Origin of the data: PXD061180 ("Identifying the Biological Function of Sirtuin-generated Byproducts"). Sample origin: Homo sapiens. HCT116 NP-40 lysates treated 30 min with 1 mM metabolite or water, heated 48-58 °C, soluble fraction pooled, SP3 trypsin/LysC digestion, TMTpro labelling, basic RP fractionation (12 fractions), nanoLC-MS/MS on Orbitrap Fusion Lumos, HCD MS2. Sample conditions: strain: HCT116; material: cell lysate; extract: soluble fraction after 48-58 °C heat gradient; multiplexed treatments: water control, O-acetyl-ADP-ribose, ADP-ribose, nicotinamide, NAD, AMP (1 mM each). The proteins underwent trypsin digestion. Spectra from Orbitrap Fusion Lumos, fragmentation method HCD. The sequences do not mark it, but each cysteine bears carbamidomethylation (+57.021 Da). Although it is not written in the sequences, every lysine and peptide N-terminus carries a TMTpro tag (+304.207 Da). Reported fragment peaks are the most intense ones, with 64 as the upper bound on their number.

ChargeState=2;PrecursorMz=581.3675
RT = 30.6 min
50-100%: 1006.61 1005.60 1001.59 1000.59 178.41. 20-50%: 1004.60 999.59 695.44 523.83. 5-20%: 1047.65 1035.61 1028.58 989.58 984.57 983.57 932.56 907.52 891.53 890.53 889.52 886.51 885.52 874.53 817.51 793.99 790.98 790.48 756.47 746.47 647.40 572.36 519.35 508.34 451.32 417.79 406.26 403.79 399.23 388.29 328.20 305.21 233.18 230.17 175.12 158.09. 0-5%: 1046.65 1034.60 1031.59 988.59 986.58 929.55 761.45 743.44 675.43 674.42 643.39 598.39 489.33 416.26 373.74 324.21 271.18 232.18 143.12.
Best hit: TLQVAGLR (0.90)
Mods: only the fixed ones | Precursor error: +0.2 ppm | Intensity explained: 15% | Bond coverage: 7 of 7 | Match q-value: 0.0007 | From protein: Aldehyde dehydrogenase family 16 member A1 (ALDH16A1, Q8IZ83) | Order taken from the database: none
Explained peaks: 158.09 y1-NH3, 175.12 y1, 271.18 y2-NH3, 305.21 cleaved tag, 328.20 y3-NH3, 399.23 y4-NH3, 406.26 b1, 416.26 y4, 519.35 b2, 572.36 precursor-H2O++, 643.39 y6, 647.40 b3, 746.47 b4, 756.47 y7, 817.51 b5, 874.53 b6